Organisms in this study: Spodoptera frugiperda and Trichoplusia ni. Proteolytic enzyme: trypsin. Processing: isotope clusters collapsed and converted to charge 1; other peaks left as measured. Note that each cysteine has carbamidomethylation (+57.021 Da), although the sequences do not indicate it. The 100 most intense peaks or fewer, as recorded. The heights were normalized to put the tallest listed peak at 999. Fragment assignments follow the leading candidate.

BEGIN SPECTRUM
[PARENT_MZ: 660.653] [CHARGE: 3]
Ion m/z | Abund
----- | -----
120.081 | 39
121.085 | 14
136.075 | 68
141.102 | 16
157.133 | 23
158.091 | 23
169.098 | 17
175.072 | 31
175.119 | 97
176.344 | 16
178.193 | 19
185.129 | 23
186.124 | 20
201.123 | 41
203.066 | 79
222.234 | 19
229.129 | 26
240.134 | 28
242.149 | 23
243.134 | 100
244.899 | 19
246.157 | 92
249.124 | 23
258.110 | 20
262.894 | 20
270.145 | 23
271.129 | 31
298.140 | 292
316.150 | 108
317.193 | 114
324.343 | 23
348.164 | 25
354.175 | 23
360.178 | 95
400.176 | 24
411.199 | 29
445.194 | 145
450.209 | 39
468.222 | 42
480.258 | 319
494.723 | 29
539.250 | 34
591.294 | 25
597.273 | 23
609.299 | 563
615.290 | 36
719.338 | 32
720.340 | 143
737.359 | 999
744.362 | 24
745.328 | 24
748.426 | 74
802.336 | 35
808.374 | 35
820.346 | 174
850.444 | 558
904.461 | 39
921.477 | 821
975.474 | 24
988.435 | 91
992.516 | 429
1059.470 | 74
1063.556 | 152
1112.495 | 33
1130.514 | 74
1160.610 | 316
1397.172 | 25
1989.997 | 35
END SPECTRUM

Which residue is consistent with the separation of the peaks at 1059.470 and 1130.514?
Observed 71.044, residue mass 71.037, matched to alanine (A).

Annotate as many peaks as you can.
175.12 y1+ +R | 246.16 y2+ +A | 317.19 y3+ +A | 480.26 y4+ +Y | 609.30 y5+ +E | 737.36 y6+ +Q | 850.44 y7+ +L | 921.48 y8+ +A | 992.52 y9+ +A | 1063.56 y10+ +A | 1160.61 y11+ +P | 203.07 b2+ +DS | 316.15 b3+ +L | 445.19 b4+ +E | 820.35 b9+ | 988.44 b11+ +PA | 1059.47 b12+ +A | 1130.51 b13+ +A | 158.09 y1-NH3+ | 229.13 y2-NH3+ | 591.29 y5-H2O+ | 720.34 y6-NH3+ | 360.18 y6-H2O++ | 904.46 y8-NH3+ | 298.14 b3-H2O+ | 802.34 b9-H2O+ | 1112.50 b13-H2O+ | 175.07 a2+ | 141.10 internal PA-CO | 157.13 internal AL-CO | 169.10 internal PA | 185.13 internal AL | 201.12 internal SL | 240.13 internal PAA | 242.15 internal LQ | 243.13 internal LE | 258.11 internal QE | 120.08 Imm-F | 136.08 Imm-Y

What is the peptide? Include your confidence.
  DSLEFGGGGPAAALQEYAAR, probability 0.99

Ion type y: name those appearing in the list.
y1, y2, y3, y4, y5, y6, y7, y8, y9, y10 and y11.

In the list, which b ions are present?
b2, b3, b4, b9, b11, b12 and b13.

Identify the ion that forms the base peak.
The ion y6+ accounts for m/z 737.359: the last 6 residues (QEYAAR), charge 1+.